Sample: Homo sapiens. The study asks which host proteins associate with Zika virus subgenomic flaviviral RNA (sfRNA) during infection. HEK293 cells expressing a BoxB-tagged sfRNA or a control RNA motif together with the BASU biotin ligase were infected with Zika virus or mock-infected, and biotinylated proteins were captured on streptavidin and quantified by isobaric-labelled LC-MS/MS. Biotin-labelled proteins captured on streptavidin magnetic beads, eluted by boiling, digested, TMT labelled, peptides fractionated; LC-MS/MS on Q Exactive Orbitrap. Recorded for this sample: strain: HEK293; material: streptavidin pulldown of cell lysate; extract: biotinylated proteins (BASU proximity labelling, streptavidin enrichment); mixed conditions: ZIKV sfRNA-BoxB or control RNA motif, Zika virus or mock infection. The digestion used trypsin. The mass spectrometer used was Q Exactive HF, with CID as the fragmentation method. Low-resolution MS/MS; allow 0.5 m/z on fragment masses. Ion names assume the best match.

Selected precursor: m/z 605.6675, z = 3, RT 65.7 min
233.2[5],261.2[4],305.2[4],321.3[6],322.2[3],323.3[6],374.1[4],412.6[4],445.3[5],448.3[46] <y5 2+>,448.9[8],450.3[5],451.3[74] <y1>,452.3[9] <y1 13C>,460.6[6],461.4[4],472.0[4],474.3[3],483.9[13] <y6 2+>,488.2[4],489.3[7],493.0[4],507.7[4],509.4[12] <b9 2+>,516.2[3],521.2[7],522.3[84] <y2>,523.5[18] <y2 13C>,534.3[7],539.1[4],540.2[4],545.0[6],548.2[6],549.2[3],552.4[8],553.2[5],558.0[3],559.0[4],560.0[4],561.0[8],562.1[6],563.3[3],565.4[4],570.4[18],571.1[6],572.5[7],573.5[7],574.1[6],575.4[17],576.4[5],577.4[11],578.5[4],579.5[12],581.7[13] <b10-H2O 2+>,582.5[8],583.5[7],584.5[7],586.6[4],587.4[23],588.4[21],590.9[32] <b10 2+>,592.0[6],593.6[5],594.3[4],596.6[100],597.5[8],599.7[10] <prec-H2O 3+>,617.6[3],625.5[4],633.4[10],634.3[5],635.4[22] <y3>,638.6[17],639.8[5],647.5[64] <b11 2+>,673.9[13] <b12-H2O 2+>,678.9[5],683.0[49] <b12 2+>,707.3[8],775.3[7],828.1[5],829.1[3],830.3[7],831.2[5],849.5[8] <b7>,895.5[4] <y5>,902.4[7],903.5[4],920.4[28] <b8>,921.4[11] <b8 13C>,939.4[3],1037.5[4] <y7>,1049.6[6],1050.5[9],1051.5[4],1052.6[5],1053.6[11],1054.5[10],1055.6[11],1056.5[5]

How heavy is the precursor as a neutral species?
It comes to 1813.981 Da, via (m/z − 1.00728) × 3.

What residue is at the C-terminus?
K, lysine.

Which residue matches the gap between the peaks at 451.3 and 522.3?
It works out to 71.0, which fits alanine (A) (residue mass 71.0).

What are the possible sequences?
EHFQHVAAPYIAK(+304.21) (almost certain)

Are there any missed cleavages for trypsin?
None present.